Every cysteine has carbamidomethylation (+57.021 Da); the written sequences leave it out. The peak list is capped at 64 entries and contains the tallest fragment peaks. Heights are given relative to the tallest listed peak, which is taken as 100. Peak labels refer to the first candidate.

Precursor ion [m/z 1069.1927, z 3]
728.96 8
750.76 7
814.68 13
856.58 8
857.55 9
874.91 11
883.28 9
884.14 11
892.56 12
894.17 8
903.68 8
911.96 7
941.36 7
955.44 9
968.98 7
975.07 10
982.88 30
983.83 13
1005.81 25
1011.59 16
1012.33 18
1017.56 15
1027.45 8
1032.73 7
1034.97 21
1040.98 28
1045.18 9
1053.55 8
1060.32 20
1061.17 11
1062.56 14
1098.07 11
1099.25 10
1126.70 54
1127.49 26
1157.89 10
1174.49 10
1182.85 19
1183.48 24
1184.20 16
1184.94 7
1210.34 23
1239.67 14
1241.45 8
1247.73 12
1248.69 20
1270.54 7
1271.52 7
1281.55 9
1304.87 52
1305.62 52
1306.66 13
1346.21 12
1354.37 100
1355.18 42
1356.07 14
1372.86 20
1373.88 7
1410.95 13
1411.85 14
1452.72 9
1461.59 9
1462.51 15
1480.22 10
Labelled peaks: 892.56: y8, 1005.81: y9 +I, 1062.56: y10 +G, 1270.54: y12 +AH, 1098.07: y21 2+, 1183.48: y23 2+ +LG, 1247.73: y24 2+ +E, 1304.87: y25 2+ +N, 1354.37: y26 2+ +V, 1410.95: y27 2+ +L, 1461.59: y28 2+ +T, 1011.59: b10, 1241.45: b12 +DD, 1157.89: b23 2+, 1372.86: b27 2+, 1126.70: b11 or y22 2+, 1271.52: y12 iso1
Candidate: GVQTLVNELGDDAQHGDDAAHGIITTDLTTK (high)
Modifications: none
Theoretical neutral mass: 3204.5535 Da
Error: +0.9 ppm
Share of listed intensity explained: 37%
Bond coverage: 13 of 30
From protein: Arginine biosynthesis bifunctional protein ArgJ (argJ, A0AAC9W4S9)
Residues: 129-159
Residues the ladder does not order: G1-Q3, L9-G10, A13-A19, A20-H21, I24-D27, L28-K31

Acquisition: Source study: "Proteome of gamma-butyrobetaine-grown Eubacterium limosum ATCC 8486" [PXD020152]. The sample analysed here came from Eubacterium limosum. Sample conditions: strain: ATCC 8486; genome: CP019962.1; material: cells; treatment: gamma-butyrobetaine as growth substrate; dose: 50 mM; medium: defined anaerobic low salt medium. Enzymatic digestion was performed using trypsin. Analysis was carried out on Orbitrap Fusion. Fragment masses are of low resolution, good to about 0.5 m/z.